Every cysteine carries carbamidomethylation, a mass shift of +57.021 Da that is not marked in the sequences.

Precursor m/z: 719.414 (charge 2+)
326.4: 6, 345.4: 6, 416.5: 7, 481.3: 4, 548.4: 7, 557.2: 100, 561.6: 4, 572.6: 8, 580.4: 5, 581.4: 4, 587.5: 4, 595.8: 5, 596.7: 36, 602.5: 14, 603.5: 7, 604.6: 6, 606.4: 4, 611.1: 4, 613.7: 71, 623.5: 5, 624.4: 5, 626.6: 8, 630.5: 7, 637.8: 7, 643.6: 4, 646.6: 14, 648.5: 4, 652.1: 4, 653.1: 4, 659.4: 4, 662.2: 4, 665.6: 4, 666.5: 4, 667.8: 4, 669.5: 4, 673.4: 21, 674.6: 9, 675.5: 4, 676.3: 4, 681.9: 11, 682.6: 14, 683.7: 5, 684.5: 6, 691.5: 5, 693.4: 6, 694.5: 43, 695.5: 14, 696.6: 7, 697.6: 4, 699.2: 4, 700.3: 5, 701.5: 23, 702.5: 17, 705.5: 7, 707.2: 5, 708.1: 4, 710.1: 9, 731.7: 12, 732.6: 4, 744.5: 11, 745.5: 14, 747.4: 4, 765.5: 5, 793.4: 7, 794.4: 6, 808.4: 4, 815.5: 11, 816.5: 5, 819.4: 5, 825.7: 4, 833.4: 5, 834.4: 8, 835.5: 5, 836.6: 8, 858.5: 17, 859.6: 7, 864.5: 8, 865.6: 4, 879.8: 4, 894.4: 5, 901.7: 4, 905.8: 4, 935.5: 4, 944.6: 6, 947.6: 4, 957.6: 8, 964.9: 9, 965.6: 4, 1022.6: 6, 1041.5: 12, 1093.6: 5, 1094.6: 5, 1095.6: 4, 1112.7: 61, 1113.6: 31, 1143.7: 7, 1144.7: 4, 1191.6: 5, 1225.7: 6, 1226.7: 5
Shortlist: {"LVLPAEAAAWAGLR": 0.99}
Modifications: none
Intensity explained: 48%
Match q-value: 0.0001
Annotated peaks: b3 (326.4), y3 (345.4), y11(2+) (557.2), y5 (602.5), y5 M+1 (603.5), y12(2+) (613.7), b6 (623.5), y6 (673.4), y6 M+1 (674.6), b7 (694.5), b7 M+1 (695.5), y7 (744.5), b8-H2O (747.4), b8 (765.5), y8 (815.5), y8 M+1 (816.5), b9 (836.6), y9 (944.6), b10 (1022.6), b11 (1093.6), y11-H2O (1094.6), y11 (1112.7), y11 M+1 (1113.6), y12 (1225.7), y12 M+1 (1226.7)

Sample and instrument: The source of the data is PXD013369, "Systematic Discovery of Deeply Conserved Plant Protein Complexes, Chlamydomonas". The sample was taken from Chlamydomonas reinhardtii. Experimental condition: run type: fraction series; material: whole cells; fraction: 50. Peptides were produced with trypsin as the protease. MS2 fragmentation method: CID. Fragment tolerance: 0.5 m/z.